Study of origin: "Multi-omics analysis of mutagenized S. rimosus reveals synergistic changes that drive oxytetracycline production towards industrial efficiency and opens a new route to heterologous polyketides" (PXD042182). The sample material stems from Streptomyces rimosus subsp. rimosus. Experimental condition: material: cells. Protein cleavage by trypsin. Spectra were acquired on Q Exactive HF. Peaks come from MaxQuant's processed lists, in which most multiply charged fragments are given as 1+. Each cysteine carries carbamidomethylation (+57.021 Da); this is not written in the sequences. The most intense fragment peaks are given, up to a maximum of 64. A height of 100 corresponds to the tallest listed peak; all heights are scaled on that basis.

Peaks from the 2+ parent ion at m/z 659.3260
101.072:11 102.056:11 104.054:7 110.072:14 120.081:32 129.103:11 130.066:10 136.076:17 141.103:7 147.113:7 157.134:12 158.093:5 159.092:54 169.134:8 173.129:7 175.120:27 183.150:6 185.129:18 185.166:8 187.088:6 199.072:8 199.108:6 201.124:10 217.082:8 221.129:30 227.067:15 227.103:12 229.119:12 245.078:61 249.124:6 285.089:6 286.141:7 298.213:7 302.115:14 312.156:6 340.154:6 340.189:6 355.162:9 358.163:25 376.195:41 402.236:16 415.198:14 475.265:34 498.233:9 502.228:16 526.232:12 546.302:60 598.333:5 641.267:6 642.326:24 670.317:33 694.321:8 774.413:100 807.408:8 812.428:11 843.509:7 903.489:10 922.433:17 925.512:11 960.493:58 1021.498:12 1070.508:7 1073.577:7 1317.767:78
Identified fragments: 102.056 (a(1)), 157.134 (int. LA-CO), 158.093 (y(1)-NH3), 159.092 (immonium W), 175.120 (y(1)), 185.129 (int. LA), 201.124 (int. DL-CO), 217.082 (a(2)), 227.067 (b(2)-H2O), 229.119 (int. DL), 245.078 (b(2)), 302.115 (int. WD), 340.154 (b(3)-H2O), 358.163 (b(3)), 376.195 (y(4)), 415.198 (int. DLW), 475.265 (y(5)), 526.232 (b(4)-H2O), 546.302 (y(6)), 774.413 (y(8)), 960.493 (y(9)), 1073.577 (y(10))
Best hit: EDLWDLAVGGSR
Probability correct: 0.99
PTMs: none | Calculated mass: 1316.6361 Da | Mass error: +1.0 ppm | Share of listed intensity explained: 53% | Bond coverage: 7 of 11 | Protein match: Metal-dependent hydrolase (SRIMR7_06975, A0ABY3YVN9) | Species: Streptomyces rimosus | Measured neutral mass: 1316.637 Da | Order taken from the database: E1-D2, D5-L6, G9-S11